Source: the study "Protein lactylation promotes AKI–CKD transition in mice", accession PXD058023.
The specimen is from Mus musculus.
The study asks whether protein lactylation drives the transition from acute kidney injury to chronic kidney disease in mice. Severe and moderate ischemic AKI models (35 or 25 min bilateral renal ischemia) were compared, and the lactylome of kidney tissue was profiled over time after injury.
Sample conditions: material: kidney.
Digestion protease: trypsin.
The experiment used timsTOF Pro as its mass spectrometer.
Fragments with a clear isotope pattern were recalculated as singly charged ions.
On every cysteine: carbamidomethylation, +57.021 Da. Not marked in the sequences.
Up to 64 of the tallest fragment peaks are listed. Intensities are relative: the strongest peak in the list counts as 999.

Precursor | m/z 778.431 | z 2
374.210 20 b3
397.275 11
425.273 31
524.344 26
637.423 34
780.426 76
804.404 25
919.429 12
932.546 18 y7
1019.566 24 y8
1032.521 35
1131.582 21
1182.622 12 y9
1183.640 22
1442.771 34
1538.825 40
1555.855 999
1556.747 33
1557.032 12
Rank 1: M[Oxidation]LIYSSK[hydroxyisobutyryl]TLELR
Conf.: 0.35
Alternatives: none